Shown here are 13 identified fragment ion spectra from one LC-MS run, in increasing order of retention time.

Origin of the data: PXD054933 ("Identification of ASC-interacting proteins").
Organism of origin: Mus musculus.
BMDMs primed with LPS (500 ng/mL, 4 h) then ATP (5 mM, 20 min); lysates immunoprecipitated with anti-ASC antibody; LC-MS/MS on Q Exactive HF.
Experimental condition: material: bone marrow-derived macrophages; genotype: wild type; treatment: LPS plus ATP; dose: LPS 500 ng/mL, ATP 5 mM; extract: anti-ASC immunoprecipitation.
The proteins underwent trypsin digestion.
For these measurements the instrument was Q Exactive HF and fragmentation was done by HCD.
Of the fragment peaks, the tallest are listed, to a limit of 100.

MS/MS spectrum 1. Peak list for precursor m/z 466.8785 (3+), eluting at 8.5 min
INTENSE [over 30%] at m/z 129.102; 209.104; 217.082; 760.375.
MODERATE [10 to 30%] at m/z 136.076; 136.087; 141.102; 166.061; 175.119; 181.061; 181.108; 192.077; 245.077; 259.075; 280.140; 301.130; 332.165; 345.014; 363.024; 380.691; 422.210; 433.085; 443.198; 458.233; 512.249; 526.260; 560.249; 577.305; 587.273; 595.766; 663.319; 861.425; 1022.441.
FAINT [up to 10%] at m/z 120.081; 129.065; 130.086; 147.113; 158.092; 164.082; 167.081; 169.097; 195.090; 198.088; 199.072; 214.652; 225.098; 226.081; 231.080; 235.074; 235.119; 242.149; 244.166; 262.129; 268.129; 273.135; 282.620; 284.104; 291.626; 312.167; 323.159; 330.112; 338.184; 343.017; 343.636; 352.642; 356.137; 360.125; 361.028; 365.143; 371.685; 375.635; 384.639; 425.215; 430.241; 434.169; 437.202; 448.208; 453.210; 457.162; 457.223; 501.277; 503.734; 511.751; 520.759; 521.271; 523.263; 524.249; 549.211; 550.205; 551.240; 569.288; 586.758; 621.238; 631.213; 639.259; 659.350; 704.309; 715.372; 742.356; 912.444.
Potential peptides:
1. AHAPC[+58.0055]TPHTSYR [90%]
What each peak is: y1 +R (175.12); y2 +Y (338.18); y3 +S (425.22); y4 +T (526.26); y5 +H (663.32); y5²⁺ (332.17); y6 +P (760.38); y6²⁺ (380.69); y7 +T (861.43); y8 +C[+58.0055] (1022.44); y9²⁺ +P (560.25); y10²⁺ +A (595.77); y11³⁺ +H (443.20); b2 +AH (209.10); b3 +A (280.14); b6 +PC[+58.0055]T (639.26); y1-NH3 (158.09); y5-H2O²⁺ (323.16); y6-H2O (742.36); y6-H2O²⁺ (371.69); y7-H2O²⁺ (422.21); y9-H2O²⁺ (551.24); y10-H2O²⁺ (586.76); b3-H2O (262.13); b6-H2O (621.24); a2 (181.11); int. AP-CO (141.10); int. AP (169.10); int. PC[+58.0055]-CO (231.08); int. PH (235.12); int. PC[+58.0055] (259.08); int. APC[+58.0055] (330.11); int. PC[+58.0055]T (360.13); Y immonium (136.08)

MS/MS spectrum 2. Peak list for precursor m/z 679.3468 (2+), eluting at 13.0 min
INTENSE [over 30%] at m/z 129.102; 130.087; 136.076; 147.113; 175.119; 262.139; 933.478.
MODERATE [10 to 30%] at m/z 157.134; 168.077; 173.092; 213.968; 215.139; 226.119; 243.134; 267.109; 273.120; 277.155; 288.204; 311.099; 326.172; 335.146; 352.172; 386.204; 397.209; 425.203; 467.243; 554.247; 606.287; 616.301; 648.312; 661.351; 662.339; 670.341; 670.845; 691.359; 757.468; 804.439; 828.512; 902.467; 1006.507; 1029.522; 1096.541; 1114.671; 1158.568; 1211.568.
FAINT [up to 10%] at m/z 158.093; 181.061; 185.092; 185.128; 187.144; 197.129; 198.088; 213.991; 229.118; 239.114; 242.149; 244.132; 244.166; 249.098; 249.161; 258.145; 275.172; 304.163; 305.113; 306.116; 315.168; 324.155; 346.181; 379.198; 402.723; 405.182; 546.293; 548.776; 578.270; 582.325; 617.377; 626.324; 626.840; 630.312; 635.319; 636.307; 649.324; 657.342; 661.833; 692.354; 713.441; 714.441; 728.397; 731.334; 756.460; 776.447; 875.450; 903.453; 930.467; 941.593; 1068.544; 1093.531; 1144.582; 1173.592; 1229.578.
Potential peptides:
1. KDLLFGQMYDK [95%]
What each peak is: y1 +K (147.11); y2 +D (262.14); y3 +Y (425.20); y10 (1229.58); b2 +KD (244.13); b8 (933.48); b8²⁺ (467.24); b9 +Y (1096.54); b9²⁺ (548.78); b10 +D (1211.57); b10²⁺ (606.29); y1-H2O (129.10); y1-NH3 (130.09); b2-H2O (226.12); a9 (1068.54); precursor-H2O²⁺ (670.34); Y immonium (136.08); precursor-H2O²⁺ 13C (670.85)

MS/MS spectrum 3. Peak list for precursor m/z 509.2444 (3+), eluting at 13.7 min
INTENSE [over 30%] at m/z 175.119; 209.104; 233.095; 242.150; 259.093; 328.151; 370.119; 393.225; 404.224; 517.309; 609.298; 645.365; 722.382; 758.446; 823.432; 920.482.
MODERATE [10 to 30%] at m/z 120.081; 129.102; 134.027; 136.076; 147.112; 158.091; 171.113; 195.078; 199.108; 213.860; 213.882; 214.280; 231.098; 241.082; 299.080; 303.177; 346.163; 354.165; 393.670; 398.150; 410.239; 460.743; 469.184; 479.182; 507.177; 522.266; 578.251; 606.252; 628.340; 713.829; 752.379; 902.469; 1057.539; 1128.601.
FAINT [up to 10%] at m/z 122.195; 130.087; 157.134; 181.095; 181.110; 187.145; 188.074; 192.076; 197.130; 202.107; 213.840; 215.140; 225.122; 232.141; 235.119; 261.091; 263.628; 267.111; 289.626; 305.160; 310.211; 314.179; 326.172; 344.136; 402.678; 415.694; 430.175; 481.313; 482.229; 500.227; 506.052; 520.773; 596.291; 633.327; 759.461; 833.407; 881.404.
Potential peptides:
1. VC[+58.0055]HAHPTLSEAFR [90%]
What each peak is: y1 +R (175.12); y3 +AF (393.23); y4 +E (522.27); y5 +S (609.30); y6 +L (722.38); y7 +T (823.43); y8 +P (920.48); y8²⁺ (460.74); y9 +H (1057.54); y11²⁺ +HA (633.33); y12²⁺ +C[+58.0055] (713.83); b2 +VC[+58.0055] (261.09); b3 +H (398.15); b4 +A (469.18); b5 +H (606.25); b7²⁺ +PT (402.68); y1-NH3 (158.09); y2-NH3 (305.16); y8-H2O (902.47); b7-H2O²⁺ (393.67); a2 (233.10); a5 (578.25); int. HAH (346.16); int. C[+58.0055]HA (370.12); int. C[+58.0055]HAH (507.18); F immonium (120.08)

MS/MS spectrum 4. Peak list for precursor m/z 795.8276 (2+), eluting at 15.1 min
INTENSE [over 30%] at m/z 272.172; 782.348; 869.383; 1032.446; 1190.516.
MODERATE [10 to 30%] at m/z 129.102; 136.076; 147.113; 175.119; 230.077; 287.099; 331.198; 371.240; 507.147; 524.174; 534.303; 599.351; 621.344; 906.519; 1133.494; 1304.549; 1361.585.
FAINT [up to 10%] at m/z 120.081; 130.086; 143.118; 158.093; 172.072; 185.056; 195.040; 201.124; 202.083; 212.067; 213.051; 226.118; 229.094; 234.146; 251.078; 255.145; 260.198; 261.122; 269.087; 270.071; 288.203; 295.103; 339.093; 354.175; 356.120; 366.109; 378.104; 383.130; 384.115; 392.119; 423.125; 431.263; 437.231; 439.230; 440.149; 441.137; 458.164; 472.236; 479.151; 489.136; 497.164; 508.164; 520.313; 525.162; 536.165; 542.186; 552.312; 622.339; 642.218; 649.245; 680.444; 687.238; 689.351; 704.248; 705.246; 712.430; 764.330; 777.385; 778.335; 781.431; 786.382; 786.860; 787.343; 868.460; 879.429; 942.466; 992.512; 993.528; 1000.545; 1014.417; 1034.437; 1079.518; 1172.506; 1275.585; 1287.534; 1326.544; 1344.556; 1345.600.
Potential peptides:
1. DNGNGTYSC[+58.0055]SYVPR [90%]
What each peak is: y1 +R (175.12); y2 +P (272.17); y3 +V (371.24); y4 +Y (534.30); y6 +C[+58.0055]S (782.35); y7 +S (869.38); y8 +Y (1032.45); y9 +T (1133.49); y10 +G (1190.52); y11 +N (1304.55); y12 +G (1361.59); b2 +DN (230.08); b3 +G (287.10); b5 +NG (458.16); y1-NH3 (158.09); y2-NH3 (255.15); y10-H2O (1172.51); y11-NH3 (1287.53); y12-NH3 (1344.56); b2-H2O (212.07); b2-NH3 (213.05); b3-H2O (269.09); b3-NH3 (270.07); b4-H2O (383.13); b4-NH3 (384.12); b5-H2O (440.15); b5-NH3 (441.14); b6-NH3 (542.19); b7-NH3 (705.25); a2 (202.08); int. NG (172.07); int. GNG (229.09); Y immonium (136.08)

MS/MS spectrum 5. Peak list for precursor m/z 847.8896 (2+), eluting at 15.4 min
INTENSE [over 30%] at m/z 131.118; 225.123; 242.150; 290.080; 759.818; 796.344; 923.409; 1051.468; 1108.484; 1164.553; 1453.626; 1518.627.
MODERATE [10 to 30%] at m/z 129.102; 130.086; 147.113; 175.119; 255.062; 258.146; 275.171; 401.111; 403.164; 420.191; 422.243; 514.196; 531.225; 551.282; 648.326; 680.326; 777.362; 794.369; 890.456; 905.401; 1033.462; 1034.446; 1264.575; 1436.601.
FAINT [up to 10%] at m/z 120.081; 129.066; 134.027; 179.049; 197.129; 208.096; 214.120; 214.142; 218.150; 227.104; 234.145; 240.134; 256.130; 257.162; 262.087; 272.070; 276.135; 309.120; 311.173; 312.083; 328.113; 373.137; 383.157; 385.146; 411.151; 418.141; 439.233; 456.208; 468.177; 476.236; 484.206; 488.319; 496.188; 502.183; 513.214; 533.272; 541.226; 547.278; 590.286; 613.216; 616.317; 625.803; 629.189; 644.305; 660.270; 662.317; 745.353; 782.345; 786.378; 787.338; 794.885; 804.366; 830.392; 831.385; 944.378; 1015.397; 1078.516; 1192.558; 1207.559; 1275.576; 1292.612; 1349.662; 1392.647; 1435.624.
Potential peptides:
1. LQC[+58.0055]QLQENEEFQK [90%]
What each peak is: y1 +K (147.11); y2 +Q (275.17); y3 +F (422.24); y4 +E (551.28); y5 +E (680.33); y6 +N (794.37); y7 +E (923.41); y8 +Q (1051.47); y9 +L (1164.55); y10 +Q (1292.61); y11 +C[+58.0055] (1453.63); b2 +LQ (242.15); b3 +C[+58.0055] (403.16); b4 +Q (531.23); b5 +L (644.31); y1-H2O (129.10); y1-NH3 (130.09); y2-H2O (257.16); y2-NH3 (258.15); y4-H2O (533.27); y5-H2O (662.32); y7-H2O (905.40); y8-H2O (1033.46); y8-NH3 (1034.45); y10-NH3 (1275.58); y11-H2O (1435.62); y11-NH3 (1436.60); y12-H2O²⁺ (782.35); b2-NH3 (225.12); b4-H2O (513.21); b4-NH3 (514.20); int. QC[+58.0055]-CO (262.09); int. FQ (276.14); int. QC[+58.0055] (290.08); int. ENE (373.14); int. QC[+58.0055]Q (418.14); F immonium (120.08)

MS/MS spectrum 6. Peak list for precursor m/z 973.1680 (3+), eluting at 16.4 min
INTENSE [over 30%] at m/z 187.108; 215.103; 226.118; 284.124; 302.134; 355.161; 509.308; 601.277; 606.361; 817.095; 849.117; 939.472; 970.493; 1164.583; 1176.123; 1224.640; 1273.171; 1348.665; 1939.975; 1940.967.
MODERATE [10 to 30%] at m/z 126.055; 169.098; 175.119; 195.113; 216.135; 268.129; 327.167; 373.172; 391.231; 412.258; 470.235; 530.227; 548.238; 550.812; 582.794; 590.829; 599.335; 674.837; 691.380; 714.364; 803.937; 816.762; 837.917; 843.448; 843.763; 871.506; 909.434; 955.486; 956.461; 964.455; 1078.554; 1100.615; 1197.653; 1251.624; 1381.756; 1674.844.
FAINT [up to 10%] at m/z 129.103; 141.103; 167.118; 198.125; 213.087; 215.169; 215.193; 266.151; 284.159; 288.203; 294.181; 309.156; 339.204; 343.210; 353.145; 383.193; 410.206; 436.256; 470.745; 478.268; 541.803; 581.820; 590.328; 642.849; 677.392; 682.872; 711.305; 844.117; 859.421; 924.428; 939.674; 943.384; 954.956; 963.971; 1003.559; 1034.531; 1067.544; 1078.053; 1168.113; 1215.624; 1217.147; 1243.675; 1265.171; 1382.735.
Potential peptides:
1. DVSAPPPVSKPPAPTQPSPQPQIPC[+58.0055]PAR [90%]
What each peak is: y1 +R (175.12); y3 +PA (343.21); y5 +PC[+58.0055] (601.28); y6 +I (714.36); y8 +PQ (939.47); y8²⁺ (470.24); y9 +Q (1067.54); y10 +P (1164.58); y10²⁺ (582.79); y11 +S (1251.62); y12 +P (1348.67); y12²⁺ (674.84); y15 +PTQ (1674.84); y15²⁺ (837.92); y18 +PPA (1939.98); y18²⁺ (970.49); y19²⁺ +K (1034.53); y20²⁺ +S (1078.05); y22²⁺ +PV (1176.12); y23²⁺ +P (1224.64); y24²⁺ +P (1273.17); b2 +DV (215.10); b3 +S (302.13); b4 +A (373.17); b13 (1243.68); y23-H2O²⁺ (1215.62); b3-H2O (284.12); b4-H2O (355.16); a2 (187.11); int. AP-CO (141.10); int. PP-CO (167.12); int. AP (169.10); int. PP (195.11); int. QP-CO (198.13); int. SK (216.14); int. QP (226.12); int. APP (266.15); int. PVS (284.16); int. PPV (294.18); int. PTQ-H2O (309.16); int. PTQ (327.17); int. PQI (339.20); int. QPSP (410.21); int. PVSK (412.26); int. PQIP (436.26); int. PPPVS (478.27); int. PPVSK (509.31); int. PPPVSK (606.36); y20²⁺ 13C (1078.55); y18 13C (1940.97)

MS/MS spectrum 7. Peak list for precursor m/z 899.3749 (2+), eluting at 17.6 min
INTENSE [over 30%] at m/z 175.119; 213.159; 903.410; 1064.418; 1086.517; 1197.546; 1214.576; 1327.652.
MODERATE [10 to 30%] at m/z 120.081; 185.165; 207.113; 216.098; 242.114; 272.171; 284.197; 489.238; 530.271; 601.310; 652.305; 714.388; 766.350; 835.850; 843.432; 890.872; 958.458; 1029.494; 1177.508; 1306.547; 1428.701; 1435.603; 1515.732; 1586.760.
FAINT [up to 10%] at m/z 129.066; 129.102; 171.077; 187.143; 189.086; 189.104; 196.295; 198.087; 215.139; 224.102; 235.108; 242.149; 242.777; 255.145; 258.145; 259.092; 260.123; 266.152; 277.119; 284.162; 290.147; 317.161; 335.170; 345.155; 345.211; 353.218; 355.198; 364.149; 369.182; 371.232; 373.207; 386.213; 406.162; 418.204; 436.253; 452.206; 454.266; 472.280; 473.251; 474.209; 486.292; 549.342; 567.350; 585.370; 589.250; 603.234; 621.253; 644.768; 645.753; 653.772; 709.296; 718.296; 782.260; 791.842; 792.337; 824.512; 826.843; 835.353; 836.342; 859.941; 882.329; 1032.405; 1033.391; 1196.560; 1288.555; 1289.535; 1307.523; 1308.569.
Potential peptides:
1. GASFEELC[+58.0055]HNYAQDR [90%]
What each peak is: y1 +R (175.12); y2 +D (290.15); y3 +Q (418.20); y4 +A (489.24); y5 +Y (652.31); y6 +N (766.35); y7 +H (903.41); y7²⁺ (452.21); y8 +C[+58.0055] (1064.42); y9 +L (1177.51); y9²⁺ (589.25); y10 +E (1306.55); y10²⁺ (653.77); y11 +E (1435.60); y11²⁺ (718.30); y12²⁺ +F (791.84); y13²⁺ +S (835.35); b2 +GA (129.07); b3 +S (216.10); b6 +FEE (621.25); b9 +LC[+58.0055]H (1032.41); y10-H2O (1288.56); y10-NH3 (1289.54); y10-H2O²⁺ (644.77); y11-H2O²⁺ (709.30); y13-NH3²⁺ (826.84); b3-H2O (198.09); b4-H2O (345.16); b6-H2O (603.23); precursor-NH3²⁺ (890.87); int. SFE (364.15); int. FEE (406.16); F immonium (120.08); y12²⁺ 13C (792.34); y13²⁺ 13C (835.85)
Probably mixed in: LVASTLQGADELAGSNPR, 2+, precursor 899.97. Ions: b2 (213.16); y2 (272.17); b3 (284.20); b4 (371.23); y3 (386.21); b5 (472.28); y5 (530.27); y6 (601.31); y7 (714.39); y8 (843.43); y9 (958.46); y10 (1029.49); y11 (1086.52); y12 (1214.58); y13 (1327.65); y14 (1428.70); y15 (1515.73)

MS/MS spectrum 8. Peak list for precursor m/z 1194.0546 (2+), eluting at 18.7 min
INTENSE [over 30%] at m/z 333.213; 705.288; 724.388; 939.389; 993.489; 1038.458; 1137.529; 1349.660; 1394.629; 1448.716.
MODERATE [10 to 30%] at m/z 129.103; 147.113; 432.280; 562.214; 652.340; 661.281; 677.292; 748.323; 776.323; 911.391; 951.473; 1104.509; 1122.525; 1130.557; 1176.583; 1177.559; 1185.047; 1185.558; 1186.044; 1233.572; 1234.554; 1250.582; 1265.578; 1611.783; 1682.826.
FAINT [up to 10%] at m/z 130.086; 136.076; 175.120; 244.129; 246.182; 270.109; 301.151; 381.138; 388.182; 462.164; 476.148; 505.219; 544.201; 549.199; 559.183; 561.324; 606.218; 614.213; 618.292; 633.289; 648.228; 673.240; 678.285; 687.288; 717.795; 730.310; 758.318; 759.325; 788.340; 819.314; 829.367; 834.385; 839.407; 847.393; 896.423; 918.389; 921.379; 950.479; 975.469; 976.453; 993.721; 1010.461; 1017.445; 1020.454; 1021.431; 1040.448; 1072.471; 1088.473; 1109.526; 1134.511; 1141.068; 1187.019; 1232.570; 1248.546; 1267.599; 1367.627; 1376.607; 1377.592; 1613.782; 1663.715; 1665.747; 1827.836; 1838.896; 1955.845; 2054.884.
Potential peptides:
1. KDGSC[+58.0055]GVAYVVQEPGDYEVSVK [90%]
What each peak is: y1 +K (147.11); y2 +V (246.18); y3 +S (333.21); y4 +V (432.28); y5 +E (561.32); y6 +Y (724.39); y7 +D (839.41); y8 +G (896.42); y9 +P (993.49); y10 +E (1122.53); y11 +Q (1250.58); y12 +V (1349.66); y13 +V (1448.72); y14 +Y (1611.78); y15 +A (1682.83); y17 +GV (1838.90); b2 +KD (244.13); b3 +G (301.15); b4 +S (388.18); b5 +C[+58.0055] (549.20); b6 +G (606.22); b7 +V (705.29); b8 +A (776.32); b9 +Y (939.39); b10 +V (1038.46); b11 +V (1137.53); b12 +Q (1265.58); b12²⁺ (633.29); b13 +E (1394.63); b16 +PGD (1663.72); b18 +YE (1955.85); b19 +V (2054.88); y1-H2O (129.10); y1-NH3 (130.09); y9-H2O (975.47); y9-NH3 (976.45); y10-H2O (1104.51); y11-H2O (1232.57); y11-NH3 (1233.57); b7-H2O (687.29); b8-H2O (758.32); b9-H2O (921.38); b10-H2O (1020.45); b10-NH3 (1021.43); b12-NH3 (1248.55); b13-H2O (1376.61); b13-NH3 (1377.59); a7 (677.29); a8 (748.32); a9 (911.39); a10 (1010.46); a11 (1109.53); precursor-H2O²⁺ (1185.05); precursor-NH3²⁺ (1185.56); int. PGD (270.11); int. PGDYE (562.21); int. PGDYEV (661.28); Y immonium (136.08)

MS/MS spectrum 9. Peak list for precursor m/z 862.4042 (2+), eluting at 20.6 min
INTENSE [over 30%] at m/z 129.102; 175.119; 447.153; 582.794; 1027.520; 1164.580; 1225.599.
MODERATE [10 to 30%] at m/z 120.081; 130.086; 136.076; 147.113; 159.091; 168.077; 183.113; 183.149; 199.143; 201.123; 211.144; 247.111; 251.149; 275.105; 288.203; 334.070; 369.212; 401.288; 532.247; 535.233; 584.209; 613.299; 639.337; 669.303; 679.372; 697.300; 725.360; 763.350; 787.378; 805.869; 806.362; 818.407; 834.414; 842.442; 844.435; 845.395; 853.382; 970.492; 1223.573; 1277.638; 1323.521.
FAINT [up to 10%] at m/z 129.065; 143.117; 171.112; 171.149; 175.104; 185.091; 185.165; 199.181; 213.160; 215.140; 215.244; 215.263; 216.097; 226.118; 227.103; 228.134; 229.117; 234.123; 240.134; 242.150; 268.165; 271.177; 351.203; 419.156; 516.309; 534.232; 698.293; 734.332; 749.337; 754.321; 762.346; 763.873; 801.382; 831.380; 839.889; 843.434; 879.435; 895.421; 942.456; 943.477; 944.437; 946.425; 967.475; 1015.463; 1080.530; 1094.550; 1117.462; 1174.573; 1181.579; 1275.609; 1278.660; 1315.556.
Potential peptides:
1. IC[+58.0055]GDIHGQYYDLLR [90%]
What each peak is: y1 +R (175.12); y2 +L (288.20); y3 +L (401.29); y4 +D (516.31); y5 +Y (679.37); y6 +Y (842.44); y7 +Q (970.49); y8 +G (1027.52); y9 +H (1164.58); y9²⁺ (582.79); y10²⁺ +I (639.34); y12²⁺ +GD (725.36); y13²⁺ +C[+58.0055] (805.87); b2 +IC[+58.0055] (275.11); b4 +GD (447.15); b6 +IH (697.30); b7 +G (754.32); b11 (1323.52); y2-NH3 (271.18); a2 (247.11); a6 (669.30); int. DI-CO (201.12); int. DI (229.12); int. IH (251.15); int. C[+58.0055]GD (334.07); Y immonium (136.08)

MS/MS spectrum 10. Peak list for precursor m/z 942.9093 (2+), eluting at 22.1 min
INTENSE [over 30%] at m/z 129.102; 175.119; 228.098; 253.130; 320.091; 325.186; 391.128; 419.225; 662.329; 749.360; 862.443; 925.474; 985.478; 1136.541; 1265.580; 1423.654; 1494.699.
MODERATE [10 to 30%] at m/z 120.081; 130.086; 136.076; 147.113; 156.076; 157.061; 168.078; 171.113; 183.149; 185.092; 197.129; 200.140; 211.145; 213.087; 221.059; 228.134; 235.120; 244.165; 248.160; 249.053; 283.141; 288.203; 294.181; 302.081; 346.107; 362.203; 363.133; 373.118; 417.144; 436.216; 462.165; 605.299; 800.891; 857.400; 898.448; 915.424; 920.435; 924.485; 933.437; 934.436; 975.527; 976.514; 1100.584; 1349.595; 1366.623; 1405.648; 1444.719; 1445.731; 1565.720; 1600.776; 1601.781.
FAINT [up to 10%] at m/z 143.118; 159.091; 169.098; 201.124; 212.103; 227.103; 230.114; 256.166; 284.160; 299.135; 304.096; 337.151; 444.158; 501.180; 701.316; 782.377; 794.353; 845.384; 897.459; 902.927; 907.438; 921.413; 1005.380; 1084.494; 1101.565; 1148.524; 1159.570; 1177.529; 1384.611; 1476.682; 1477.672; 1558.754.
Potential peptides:
1. SC[+58.0055]AAAGTEC[+58.0055]LISGWGNTK [90%]
What each peak is: y1 +K (147.11); y2 +T (248.16); y3 +N (362.20); y4 +G (419.23); y5 +W (605.30); y6 +G (662.33); y7 +S (749.36); y8 +I (862.44); y9 +L (975.53); y10 +C[+58.0055] (1136.54); y11 +E (1265.58); y12 +T (1366.62); y13 +G (1423.65); y14 +A (1494.70); y15 +A (1565.72); b2 +SC[+58.0055] (249.05); b3 +A (320.09); b4 +A (391.13); b5 +A (462.17); y1-H2O (129.10); y1-NH3 (130.09); y12-NH3 (1349.60); y13-H2O (1405.65); y14-H2O (1476.68); y14-NH3 (1477.67); b3-H2O (302.08); b4-H2O (373.12); b5-H2O (444.16); b6-H2O (501.18); a2 (221.06); a4 (363.13); int. IS (201.12); int. AGT-H2O (212.10); int. AGT (230.11); int. C[+58.0055]AA (304.10); W immonium (159.09)

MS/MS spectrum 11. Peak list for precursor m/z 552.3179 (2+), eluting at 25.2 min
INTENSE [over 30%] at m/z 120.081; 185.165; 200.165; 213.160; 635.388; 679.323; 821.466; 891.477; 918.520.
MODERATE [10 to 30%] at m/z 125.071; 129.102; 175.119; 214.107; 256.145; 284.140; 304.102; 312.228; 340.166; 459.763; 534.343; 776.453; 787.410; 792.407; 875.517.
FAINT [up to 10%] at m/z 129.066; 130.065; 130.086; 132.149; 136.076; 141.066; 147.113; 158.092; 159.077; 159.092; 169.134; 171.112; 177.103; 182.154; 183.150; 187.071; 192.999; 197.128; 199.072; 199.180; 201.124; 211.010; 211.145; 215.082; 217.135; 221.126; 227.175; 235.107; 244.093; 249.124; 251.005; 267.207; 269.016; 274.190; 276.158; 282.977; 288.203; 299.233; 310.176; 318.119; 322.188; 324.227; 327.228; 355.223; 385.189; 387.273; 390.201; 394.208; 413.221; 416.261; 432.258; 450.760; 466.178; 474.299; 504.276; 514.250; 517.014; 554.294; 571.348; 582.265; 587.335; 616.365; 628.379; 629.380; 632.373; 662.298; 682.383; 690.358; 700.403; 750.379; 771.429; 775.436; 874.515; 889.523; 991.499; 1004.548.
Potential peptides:
1. VLVIPVC[+58.0055]FR [90%]
What each peak is: y1 +R (175.12); y2 +F (322.19); y4 +VC[+58.0055] (582.27); y5 +P (679.32); y5²⁺ (340.17); y6 +I (792.41); y7 +V (891.48); b2 +VL (213.16); b3 +V (312.23); y1-NH3 (158.09); y3-NH3 (466.18); y5-NH3 (662.30); a2 (185.17); F immonium (120.08)

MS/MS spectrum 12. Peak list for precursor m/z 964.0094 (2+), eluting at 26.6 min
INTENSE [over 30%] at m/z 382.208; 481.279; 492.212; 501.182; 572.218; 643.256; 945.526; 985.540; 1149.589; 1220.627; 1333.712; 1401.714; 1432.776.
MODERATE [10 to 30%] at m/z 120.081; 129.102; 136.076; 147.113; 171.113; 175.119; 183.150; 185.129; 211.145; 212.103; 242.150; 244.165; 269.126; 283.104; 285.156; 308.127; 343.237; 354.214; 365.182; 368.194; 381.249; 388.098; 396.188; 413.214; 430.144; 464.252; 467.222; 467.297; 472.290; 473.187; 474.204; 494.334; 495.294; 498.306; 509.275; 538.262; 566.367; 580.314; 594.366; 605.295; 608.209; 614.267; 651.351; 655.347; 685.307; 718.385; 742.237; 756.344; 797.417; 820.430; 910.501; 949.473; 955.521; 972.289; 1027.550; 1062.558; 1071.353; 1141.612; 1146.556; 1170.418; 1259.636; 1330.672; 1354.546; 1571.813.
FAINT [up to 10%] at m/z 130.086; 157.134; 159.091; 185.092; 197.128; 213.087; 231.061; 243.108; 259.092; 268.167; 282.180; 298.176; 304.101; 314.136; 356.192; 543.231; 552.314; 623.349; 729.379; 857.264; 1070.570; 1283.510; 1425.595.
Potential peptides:
1. LGNAGIAALC[+58.0055]PGLLLPSC[+58.0055]K [90%]
What each peak is: y1 +K (147.11); y2 +C[+58.0055] (308.13); y4 +PS (492.21); y5 +L (605.30); y6 +L (718.39); y9 +PGL (985.54); y10 +C[+58.0055] (1146.56); y11 +L (1259.64); y12 +A (1330.67); y13 +A (1401.71); y15 +GI (1571.81); b2 +LG (171.11); b3 +N (285.16); b4 +A (356.19); b5 +G (413.21); y1-H2O (129.10); y1-NH3 (130.09); y4-H2O (474.20); b5-NH3 (396.19); b6-NH3 (509.28); b7-NH3 (580.31); b8-NH3 (651.35); int. AGI (242.15); int. GNA (243.11); int. PGL (268.17); int. LPS (298.18); int. PGLL (381.25); int. PGLLL (494.33)

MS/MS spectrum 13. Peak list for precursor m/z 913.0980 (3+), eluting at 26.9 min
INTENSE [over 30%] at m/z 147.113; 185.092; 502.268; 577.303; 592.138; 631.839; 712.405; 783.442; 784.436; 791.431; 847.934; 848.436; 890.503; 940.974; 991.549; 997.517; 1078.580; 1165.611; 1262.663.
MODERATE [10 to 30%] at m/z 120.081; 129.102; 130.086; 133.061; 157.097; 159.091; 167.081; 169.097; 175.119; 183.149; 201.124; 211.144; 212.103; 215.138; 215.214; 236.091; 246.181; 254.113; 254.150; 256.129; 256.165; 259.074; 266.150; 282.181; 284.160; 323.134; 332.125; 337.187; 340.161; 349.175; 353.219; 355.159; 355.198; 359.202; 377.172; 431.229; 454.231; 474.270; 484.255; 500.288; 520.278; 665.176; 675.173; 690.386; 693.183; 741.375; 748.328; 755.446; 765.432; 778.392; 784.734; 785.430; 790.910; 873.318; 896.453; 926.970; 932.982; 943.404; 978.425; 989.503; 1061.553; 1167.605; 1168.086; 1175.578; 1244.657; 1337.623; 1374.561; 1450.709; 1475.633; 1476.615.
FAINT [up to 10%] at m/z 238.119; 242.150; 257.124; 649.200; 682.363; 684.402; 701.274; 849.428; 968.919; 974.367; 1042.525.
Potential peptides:
1. APSVFPLAPC[+58.0055]C[+58.0055]GDTPSSTVTLGC[+58.0055]LVK [90%]
What each peak is: y1 +K (147.11); y2 +V (246.18); y4 +C[+58.0055]L (520.28); y5 +G (577.30); y6 +L (690.39); y7 +T (791.43); y8 +V (890.50); y9 +T (991.55); y10 +S (1078.58); y11 +S (1165.61); y12 +P (1262.66); y12²⁺ (631.84); y13²⁺ +T (682.36); b2 +AP (169.10); b3 +S (256.13); b4 +V (355.20); b5 +F (502.27); b7 +PL (712.41); b8 +A (783.44); b13 (1374.56); b14 +T (1475.63); y1-H2O (129.10); y1-NH3 (130.09); y10-NH3 (1061.55); y12-H2O (1244.66); y18-H2O²⁺ (968.92); b3-H2O (238.12); b4-H2O (337.19); b5-H2O (484.26); b8-H2O (765.43); a5 (474.27); a8 (755.45); int. PS-CO (157.10); int. PS-H2O (167.08); int. PL-CO (183.15); int. PS (185.09); int. TV (201.12); int. PL (211.14); int. TL (215.14); int. PC[+58.0055] (259.07); int. PSV-H2O (266.15); int. PLA (282.18); int. PSV (284.16); int. LGC[+58.0055] (332.13); int. PSVF (431.23); int. PC[+58.0055]C[+58.0055]GD (592.14); int. PC[+58.0055]C[+58.0055]GDT (693.18); F immonium (120.08)